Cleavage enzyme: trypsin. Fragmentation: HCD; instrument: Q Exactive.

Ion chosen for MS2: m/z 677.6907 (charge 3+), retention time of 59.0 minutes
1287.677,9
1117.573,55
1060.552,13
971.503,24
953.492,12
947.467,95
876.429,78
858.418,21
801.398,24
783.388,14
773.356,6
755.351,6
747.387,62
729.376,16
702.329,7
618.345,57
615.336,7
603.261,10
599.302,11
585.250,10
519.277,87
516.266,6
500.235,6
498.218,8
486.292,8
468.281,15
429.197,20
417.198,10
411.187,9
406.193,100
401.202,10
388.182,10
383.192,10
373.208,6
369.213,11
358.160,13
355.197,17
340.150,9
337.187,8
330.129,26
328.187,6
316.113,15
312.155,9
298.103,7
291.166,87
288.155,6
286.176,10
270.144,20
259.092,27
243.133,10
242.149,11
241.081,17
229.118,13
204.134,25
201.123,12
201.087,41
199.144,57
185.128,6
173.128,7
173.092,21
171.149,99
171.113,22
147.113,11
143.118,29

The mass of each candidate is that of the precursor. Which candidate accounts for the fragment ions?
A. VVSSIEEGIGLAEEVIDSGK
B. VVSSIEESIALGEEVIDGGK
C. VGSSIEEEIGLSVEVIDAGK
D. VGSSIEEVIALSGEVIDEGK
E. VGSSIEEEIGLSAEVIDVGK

(A)

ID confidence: high
Labelled peaks: internal GI-CO (143.118) | y1 (147.113) | internal GI (171.113) | a2 (171.149) | internal AE-CO (173.092) | internal SI-CO (173.128) | internal LA (185.128) | b2 (199.144) | internal AE (201.087) | internal SI (201.123) | y2 (204.134) | internal EV (229.118) | internal EE-H2O (241.081) | internal GLA (242.149) | internal IE (243.133) | internal EE (259.092) | internal SSI-H2O (270.144) | b3 (286.176) | internal SSI (288.155) | y3 (291.166) | internal EEG-H2O (298.103) | internal EEG (316.113) | internal VID (328.187) | internal AEE (330.129) | internal EEV-H2O (340.150) | b4-H2O (355.197) | internal EEV (358.160) | b4 (373.208) | y4-H2O (388.182) | y4 (406.193) | internal SSIE (417.198) | internal IEEG (429.197) | b5-H2O (468.281) | b5 (486.292) | y5 (519.277) | b6 (615.336) | y6 (618.345) | y7-H2O (729.376) | y7 (747.387) | b8-H2O (783.388) | b8 (801.398) | y8-H2O (858.418) | y8 (876.429) | y9 (947.467) | b10-H2O (953.492) | b10 (971.503) | y10 (1060.552) | y11 (1117.573) | y13 (1287.677)